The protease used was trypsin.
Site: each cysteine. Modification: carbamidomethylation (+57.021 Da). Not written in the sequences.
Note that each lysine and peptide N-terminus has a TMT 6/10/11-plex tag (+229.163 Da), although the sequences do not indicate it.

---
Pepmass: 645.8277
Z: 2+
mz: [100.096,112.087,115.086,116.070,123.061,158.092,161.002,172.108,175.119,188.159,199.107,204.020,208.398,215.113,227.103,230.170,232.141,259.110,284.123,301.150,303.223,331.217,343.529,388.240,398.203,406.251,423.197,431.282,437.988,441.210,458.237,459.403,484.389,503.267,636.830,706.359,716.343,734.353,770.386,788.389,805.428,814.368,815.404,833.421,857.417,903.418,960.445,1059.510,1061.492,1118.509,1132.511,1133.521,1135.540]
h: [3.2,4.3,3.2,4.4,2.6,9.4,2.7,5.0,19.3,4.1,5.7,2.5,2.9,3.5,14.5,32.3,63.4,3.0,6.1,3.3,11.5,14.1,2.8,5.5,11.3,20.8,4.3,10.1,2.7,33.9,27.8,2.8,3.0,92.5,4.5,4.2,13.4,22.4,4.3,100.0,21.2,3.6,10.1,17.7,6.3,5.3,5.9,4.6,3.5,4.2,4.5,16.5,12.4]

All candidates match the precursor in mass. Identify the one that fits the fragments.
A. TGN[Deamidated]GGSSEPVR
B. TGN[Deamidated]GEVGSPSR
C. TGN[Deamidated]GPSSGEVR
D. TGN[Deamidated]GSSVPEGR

Answer: D (TGN[Deamidated]GSSVPEGR).

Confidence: almost certain
Annotation: 175.12 is y1, 232.14 is y2, 458.24 is y4, 788.39 is y8, 903.42 is y9, 960.45 is y10, 331.22 is b1, 388.24 is b2, 503.27 is b3, 734.35 is b6, 833.42 is b7, 1059.51 is b9, 158.09 is y1-NH3, 215.11 is y2-NH3, 441.21 is y4-NH3, 770.39 is y8-H2O, 716.34 is b6-H2O, 815.40 is b7-H2O, 303.22 is a1, 706.36 is a6, 805.43 is a7, 199.11 is int PE-CO, 227.10 is int PE, 284.12 is int PEG, 112.09 is R-NH3 immonium, 230.17 is tag ion